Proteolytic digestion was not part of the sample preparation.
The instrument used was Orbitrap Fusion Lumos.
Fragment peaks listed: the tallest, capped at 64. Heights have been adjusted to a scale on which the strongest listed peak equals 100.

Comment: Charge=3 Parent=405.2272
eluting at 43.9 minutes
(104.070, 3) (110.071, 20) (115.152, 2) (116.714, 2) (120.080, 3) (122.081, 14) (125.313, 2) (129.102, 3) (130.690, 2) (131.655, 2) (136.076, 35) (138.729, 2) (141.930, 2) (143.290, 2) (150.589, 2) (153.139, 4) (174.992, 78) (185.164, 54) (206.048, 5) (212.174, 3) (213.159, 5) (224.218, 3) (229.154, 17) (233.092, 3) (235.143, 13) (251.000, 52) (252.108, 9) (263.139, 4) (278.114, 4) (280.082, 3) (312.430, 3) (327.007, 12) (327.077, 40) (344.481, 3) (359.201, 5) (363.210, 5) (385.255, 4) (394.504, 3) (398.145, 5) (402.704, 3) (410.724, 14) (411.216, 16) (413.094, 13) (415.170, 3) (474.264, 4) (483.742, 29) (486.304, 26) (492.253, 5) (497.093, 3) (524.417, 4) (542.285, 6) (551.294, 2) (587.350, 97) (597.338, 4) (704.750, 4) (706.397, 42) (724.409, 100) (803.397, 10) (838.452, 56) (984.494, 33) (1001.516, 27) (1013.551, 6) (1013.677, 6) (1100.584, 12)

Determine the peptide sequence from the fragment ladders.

The neutral mass calculated from the precursor m/z 405.2272 and charge 3+ is 1212.660 Da.

Take water plus a proton (19.018) as the start and read the y series from the C-terminus:
y2 229.154: +210.136 = perhaps L/I + P (order unknown)
y3 385.255: +156.101 = R
y4 486.304: +101.049 = T
y5 587.350: +101.046 = T
y6 724.409: +137.059 = H
y7 838.452: +114.043 = N
y8 1001.516: +163.064 = Y
y9 1100.584: +99.068 = V
MH+ minus the last y ion: 113.08 = L/I

Reading, N- to C-terminus: LVYNHTTR<210.136> (unresolved stretches are given as masses). Leu and Ile weigh the same, so both are written L.

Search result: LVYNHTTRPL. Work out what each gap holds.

210.136 = PL (calculated 210.137)
The whole peptide comes to 1212.662 Da, against 1212.660 measured.

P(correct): 0.99
Explained peaks: 110.071 = Imm-H, 136.076 = Imm-Y, 185.164 = a2, 213.159 = b2, 229.154 = y2, 235.143 = y4-17^2, 252.108 = NH internal, 263.139 = VY internal, 278.114 = YN internal, 359.201 = TTR internal, 385.255 = y3, 410.724 = y7-18^2, 411.216 = y7-17^2, 415.170 = YNH internal, 486.304 = y4, 492.253 = y8-18^2, 542.285 = y9-17^2, 587.350 = y5, 706.397 = y6-18, 724.409 = y6, 838.452 = y7, 984.494 = y8-17, 1001.516 = y8, 1100.584 = y9